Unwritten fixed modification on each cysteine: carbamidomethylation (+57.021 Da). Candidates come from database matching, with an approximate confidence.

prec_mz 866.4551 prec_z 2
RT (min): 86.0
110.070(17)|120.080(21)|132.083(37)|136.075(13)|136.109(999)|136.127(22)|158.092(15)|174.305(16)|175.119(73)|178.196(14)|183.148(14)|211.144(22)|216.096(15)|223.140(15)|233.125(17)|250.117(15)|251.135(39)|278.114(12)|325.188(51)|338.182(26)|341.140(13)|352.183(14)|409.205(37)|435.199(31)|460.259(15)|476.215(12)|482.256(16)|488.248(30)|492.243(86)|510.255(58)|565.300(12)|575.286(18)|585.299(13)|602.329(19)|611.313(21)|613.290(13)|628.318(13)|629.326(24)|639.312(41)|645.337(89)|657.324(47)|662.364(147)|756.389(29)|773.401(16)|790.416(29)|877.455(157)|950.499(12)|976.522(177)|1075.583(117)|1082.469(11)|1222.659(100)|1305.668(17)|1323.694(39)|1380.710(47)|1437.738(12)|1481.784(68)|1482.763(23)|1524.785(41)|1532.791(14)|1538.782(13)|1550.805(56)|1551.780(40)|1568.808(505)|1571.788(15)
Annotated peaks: 175.12 y1, 338.18 y2, 565.30 y4, 662.36 y5, 790.42 y6, 877.46 y7, 976.52 y8, 1075.58 y9, 1222.66 y10, 1323.69 y11, 1380.71 y12, 1481.78 y13, 1568.81 y14, 251.14 b2, 352.18 b3, 409.21 b4, 510.26 b5, 657.32 b6, 756.39 b7, 158.09 y1-NH3, 435.20 y3-NH3, 645.34 y5-NH3, 773.40 y6-NH3, 1550.81 y14-H2O, 1551.78 y14-NH3, 233.13 b2-H2O, 492.24 b5-H2O, 639.31 b6-H2O, 136.11 a1, 223.14 a2, 482.26 a5, 629.33 a6, 183.15 int(PL-CO), 211.14 int(PL), 216.10 int(SQ), 250.12 int(NY-CO), 278.11 int(NY), 325.19 int(PLN), 488.25 int(PLNY), 120.08 imm(F), 136.08 imm(Y)
Top candidate: [Dimethyl:2H(4)]-MSTGTFVVSQPLNYR
Reliability: fairly high
Modifications: a deuterated dimethyl label on the N-terminus | Chemical formula: C77H118[2H]4N20O23S | Calculated monoisotopic mass: 1730.8963 Da | Mass error: -0.4 ppm | Intensity explained: 89% | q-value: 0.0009 | Protein: 4-trimethylaminobutyraldehyde dehydrogenase (Aldh9a1, Q9JLJ2) | Position in protein: 1-15 | Organism: Mus musculus | Observed mass: 1730.896 Da

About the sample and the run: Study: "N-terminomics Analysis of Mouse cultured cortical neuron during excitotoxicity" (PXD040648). The sample originates from Mus musculus. Sample conditions: strain: C57BL/6; material: primary cortical neurons (embryonic, 7 days in vitro); medium: neurobasal medium with B27; extract: N-terminal peptide enrichment (TAILS); fraction: fraction 2. Proteolysis: trypsin. Recorded with HCD fragmentation (instrument: LTQ Orbitrap).